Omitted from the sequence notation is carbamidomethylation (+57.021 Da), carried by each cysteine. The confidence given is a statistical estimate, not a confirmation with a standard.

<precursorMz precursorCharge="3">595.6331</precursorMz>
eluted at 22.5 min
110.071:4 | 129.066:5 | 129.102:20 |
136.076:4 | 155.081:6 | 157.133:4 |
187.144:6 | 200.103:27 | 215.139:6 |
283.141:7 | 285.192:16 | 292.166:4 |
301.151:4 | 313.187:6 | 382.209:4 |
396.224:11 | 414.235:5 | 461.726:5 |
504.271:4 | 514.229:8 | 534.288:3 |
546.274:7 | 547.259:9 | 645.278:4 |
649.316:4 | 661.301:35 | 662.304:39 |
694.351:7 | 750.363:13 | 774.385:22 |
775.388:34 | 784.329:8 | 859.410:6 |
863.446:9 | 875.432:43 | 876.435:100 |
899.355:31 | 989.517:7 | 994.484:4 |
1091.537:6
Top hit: HADKELPMITDSDGKK (confidence 0.90)
Modified residues: none
Formula: C75H125N21O27S
Theoretical neutral mass: 1783.8774 Da
Precursor error: +0.0 ppm
Intensity explained: 26%
Order not shown by the fragments: H1-L6, S12-K16
Fragment annotation: 534.288 = y5 | 649.316 = y6 | 750.363 = y7 | 863.446 = y8 | 994.484 = y9 | 1091.537 = y10 | 546.274 = y10^2+ | 694.351 = b6 | 461.726 = b8^2+ | 129.102 = y1-18 | 774.385 = b7-17 | 661.301 = b12-17^2+ | 301.151 = internal DGK | 110.071 = imm H
Probably mixed in: AGAITINSNNGR (2+, m/z 594.31): 129.066 = b2 | 200.103 = b3 | 313.187 = b4 | 414.235 = b5 | 547.259 = y5 | 875.432 = y8

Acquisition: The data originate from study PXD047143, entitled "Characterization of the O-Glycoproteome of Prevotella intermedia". In terms of species, the sample is from Prevotella intermedia ATCC 25611 = DSM 20706. The sample: strain: ATCC 25611. Digestion protease: trypsin. Instrument = Orbitrap Fusion Lumos.